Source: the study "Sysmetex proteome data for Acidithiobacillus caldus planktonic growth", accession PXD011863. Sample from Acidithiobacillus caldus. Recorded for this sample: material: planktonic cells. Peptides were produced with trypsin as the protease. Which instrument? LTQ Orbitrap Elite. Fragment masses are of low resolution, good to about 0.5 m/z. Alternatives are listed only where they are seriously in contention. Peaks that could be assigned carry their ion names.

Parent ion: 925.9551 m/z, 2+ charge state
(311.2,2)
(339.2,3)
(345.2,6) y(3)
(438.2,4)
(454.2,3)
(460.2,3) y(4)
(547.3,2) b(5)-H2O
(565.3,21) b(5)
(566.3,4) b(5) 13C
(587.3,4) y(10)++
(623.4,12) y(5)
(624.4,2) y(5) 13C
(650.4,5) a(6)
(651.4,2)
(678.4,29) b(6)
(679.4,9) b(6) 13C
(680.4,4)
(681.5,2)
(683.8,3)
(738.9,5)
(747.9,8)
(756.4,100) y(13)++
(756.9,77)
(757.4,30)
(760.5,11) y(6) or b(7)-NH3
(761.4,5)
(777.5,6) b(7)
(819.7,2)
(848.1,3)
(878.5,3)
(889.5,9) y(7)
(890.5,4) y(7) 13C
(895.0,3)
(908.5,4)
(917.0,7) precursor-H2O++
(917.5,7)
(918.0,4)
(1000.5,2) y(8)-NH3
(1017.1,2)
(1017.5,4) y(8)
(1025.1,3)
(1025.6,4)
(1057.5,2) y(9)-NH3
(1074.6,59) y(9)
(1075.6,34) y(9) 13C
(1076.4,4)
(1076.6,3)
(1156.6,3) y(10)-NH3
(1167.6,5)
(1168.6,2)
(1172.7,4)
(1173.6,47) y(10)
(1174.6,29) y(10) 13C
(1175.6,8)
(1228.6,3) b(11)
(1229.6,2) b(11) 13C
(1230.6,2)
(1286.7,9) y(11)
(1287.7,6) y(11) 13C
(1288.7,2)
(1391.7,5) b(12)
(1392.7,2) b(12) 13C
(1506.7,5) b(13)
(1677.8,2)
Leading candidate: [Gln->pyro-Glu]-QLDPQIVGQEHYDVAR (99%)
Modifications: cyclisation to pyroglutamate on the N-terminus; Chemical formula: C81H123N23O27; Monoisotopic mass: 1849.8959 Da; Precursor mass error: -0.1 ppm; Cleavages seen: 9 of 15; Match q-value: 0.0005; Species: Acidithiobacillus caldus; Stretches of unproven order: Q1-D3, P4-Q5, E10-H11, V14-R16